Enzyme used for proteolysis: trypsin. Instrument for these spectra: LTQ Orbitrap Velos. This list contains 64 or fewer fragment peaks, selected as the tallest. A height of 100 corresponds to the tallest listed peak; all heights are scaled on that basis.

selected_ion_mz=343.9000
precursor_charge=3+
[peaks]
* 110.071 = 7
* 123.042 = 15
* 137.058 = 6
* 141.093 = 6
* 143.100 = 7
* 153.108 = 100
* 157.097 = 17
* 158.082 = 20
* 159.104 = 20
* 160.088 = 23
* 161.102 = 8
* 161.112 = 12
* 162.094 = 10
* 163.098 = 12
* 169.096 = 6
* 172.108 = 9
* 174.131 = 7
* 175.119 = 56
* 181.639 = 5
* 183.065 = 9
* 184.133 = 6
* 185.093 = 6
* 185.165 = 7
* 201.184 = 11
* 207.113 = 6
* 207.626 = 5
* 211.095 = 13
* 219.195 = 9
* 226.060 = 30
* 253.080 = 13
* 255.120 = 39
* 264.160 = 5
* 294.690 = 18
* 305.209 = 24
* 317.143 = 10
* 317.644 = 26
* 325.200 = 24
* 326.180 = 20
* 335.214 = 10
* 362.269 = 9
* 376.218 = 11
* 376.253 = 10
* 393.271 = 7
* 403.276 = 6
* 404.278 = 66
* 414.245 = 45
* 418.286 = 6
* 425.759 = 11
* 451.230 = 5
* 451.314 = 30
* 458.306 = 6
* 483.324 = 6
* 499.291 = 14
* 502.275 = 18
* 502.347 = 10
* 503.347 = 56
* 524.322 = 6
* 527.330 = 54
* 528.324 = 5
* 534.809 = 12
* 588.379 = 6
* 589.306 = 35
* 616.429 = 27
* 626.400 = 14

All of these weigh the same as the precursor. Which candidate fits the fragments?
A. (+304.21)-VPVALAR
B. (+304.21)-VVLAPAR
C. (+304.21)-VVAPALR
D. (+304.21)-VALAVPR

Candidate B.

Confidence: 90%
Assigned peaks: 172.108 y3^2; 175.119 y1; 207.626 y4^2; 325.200 y3-H2O; 326.180 y3-NH3; 404.278 b1; 414.245 y4; 503.347 b2; 527.330 y5; 616.429 b3; 626.400 y6